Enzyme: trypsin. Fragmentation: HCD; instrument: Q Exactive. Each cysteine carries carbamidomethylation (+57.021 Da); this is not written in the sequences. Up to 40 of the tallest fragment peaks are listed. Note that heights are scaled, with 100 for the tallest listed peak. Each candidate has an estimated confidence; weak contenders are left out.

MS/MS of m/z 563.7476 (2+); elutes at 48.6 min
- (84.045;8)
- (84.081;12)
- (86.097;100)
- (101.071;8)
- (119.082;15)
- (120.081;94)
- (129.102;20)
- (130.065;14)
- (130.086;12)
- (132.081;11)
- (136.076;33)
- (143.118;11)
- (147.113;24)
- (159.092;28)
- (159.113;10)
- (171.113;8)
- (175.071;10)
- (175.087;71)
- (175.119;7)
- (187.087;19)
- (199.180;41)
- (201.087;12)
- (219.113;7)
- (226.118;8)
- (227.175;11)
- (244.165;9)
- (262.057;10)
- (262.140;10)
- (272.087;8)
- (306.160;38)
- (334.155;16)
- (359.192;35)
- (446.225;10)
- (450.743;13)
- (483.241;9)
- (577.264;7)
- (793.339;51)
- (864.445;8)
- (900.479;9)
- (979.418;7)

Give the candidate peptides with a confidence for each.
FWSEMSPDK - 0.99

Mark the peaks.
* 84.045 = immonium E-H2O
* 84.081 = immonium K-NH3
* 120.081 = immonium F
* 129.102 = y1-H2O
* 130.086 = y1-NH3
* 147.113 = y1
* 159.092 = immonium W
* 262.140 = y2
* 306.160 = a2
* 334.155 = b2
* 359.192 = y3
* 446.225 = y4
* 577.264 = y5
* 793.339 = y7
* 979.418 = y8

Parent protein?
Peptidase S9 prolyl oligopeptidase catalytic domain-containing protein (PLOB_00029391, A0ABN8NVU3), residues 41 to 49.

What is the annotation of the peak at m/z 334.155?
It is b2 at m/z 334.155: the first 2 residues (FW), charge 1+.

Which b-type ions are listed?
b2.